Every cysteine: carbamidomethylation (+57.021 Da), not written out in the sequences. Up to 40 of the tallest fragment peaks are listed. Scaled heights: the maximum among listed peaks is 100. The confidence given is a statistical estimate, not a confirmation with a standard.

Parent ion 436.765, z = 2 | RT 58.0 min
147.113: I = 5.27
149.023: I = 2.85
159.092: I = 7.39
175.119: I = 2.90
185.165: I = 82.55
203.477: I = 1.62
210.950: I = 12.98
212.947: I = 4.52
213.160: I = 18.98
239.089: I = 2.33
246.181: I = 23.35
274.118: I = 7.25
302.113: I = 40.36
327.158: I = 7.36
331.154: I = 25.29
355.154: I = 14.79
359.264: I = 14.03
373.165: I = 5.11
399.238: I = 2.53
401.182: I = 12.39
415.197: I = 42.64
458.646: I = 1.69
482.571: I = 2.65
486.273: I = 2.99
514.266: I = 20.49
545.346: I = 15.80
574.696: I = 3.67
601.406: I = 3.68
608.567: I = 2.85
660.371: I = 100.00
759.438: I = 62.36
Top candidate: IVDWLVK
Reliability: firm
Modifications: none
Elemental formula: C43H69N9O10
Bonds covered: 6 of 6
Observed mass: 871.515 Da
Fragment assignments: 660.371 is y5 | 185.165 is a2 | 759.438 is y6 | 415.197 is internal-DWL | 302.113 is internal-DW | 246.181 is y2 | 514.266 is b4 | 213.160 is b2 | 545.346 is y4 | 359.264 is y3 | 401.182 is internal-VDW | 159.092 is W immonium | 274.118 is internal-DW-CO | 147.113 is y1 | 486.273 is a4 | 399.238 is internal-WLV

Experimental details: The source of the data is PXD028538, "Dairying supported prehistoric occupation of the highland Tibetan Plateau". Digestion enzyme: trypsin. The experiment used Q Exactive as its mass spectrometer.